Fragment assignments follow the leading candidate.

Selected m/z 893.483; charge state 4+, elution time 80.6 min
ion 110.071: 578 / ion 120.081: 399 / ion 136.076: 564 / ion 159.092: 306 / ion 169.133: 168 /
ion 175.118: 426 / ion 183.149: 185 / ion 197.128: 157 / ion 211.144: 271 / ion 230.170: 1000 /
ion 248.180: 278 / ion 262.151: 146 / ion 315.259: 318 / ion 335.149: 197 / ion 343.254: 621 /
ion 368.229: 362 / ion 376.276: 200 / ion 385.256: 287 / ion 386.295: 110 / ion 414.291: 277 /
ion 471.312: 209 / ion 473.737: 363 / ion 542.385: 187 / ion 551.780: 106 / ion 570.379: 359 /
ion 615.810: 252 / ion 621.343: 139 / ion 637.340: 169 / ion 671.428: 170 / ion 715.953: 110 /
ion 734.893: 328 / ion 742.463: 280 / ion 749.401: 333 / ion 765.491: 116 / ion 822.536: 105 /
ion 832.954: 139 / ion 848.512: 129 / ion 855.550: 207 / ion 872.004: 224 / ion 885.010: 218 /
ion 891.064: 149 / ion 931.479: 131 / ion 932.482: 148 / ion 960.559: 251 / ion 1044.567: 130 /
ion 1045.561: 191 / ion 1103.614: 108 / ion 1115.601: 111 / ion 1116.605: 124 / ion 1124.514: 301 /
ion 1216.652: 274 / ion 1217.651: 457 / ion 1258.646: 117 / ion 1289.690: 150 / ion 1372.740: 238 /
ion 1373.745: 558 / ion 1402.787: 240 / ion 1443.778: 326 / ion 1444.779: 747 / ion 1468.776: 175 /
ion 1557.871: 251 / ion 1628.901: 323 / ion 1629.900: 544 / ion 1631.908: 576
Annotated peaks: y1 at 175.118, y5 at 637.340, y8 at 960.559, y10++ at 715.953, y11++ at 765.491, b3 at 621.343, b4 at 749.401, b7 at 1124.514, immonium H at 110.071, immonium F at 120.081, immonium Y at 136.076, tag ion at 230.170
Ranked matches:
- [TMT6plex]-YLDQMEDLYEDFHIVK[TMT6plex]LPLLPHEVR, 85%
Molecular formula: C160[13C]8H258N36[15N]2O45S | Monoisotopic mass: 3569.8998 Da | Explained intensity: 25% | Cleavages seen: 8 of 24 | Protein: ATPase GET3 (Get3, O54984) | Residues: 302-326 | Observed mass: 3569.903 Da
Apparently also in the isolation window: [TMT6plex]-LAGVTALSC[Carbamidomethyl]WLPLR/2 at m/z 893.52, with y3 at 385.256, b2 at 414.291, b3 at 471.312, b4 at 570.379, b5 at 671.428, b6 at 742.463, b7 at 855.550, y7 at 931.479, y8 at 1044.567, y9 at 1115.601, y10 at 1216.652, y12 at 1372.740, y13 at 1443.778

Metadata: The analysed material came from Mus musculus. Protein cleavage by trypsin. For these measurements the instrument was Orbitrap Exploris 240 and fragmentation was done by HCD.